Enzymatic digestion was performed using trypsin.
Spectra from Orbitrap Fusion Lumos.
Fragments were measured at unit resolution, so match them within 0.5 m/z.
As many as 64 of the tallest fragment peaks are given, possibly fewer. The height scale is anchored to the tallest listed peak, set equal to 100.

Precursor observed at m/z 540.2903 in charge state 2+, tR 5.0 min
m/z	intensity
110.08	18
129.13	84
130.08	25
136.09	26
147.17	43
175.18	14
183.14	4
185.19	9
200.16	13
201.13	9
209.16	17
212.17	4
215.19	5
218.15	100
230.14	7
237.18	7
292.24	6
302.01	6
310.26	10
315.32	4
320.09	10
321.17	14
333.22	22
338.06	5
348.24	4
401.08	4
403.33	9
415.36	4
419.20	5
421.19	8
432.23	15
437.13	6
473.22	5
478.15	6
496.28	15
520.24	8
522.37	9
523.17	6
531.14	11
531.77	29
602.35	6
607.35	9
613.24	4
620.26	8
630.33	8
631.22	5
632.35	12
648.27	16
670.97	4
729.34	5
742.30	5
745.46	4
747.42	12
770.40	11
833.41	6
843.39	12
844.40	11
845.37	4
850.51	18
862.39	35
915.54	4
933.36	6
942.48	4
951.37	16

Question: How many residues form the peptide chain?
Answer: 10 residues in total.

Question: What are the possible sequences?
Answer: KYASVSEPAK
P(correct): 0.99

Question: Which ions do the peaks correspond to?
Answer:
129.13,y1-H2O
136.09,imm. Y
147.17,y1
200.16,y2-H2O
218.15,y2
292.24,b2
315.32,y3
432.23,b4-H2O
613.24,y6-NH3
630.33,y6
747.42,b7-H2O
770.40,y8-H2O
862.39,b8
915.54,b9-H2O
951.37,y9

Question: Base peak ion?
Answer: m/z: 218.15 | Ion: y2 | Description: the last 2 residues (AK), charge 1+

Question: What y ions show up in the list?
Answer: y1, y2, y3, y6 and y9.

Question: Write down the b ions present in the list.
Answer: b2 and b8.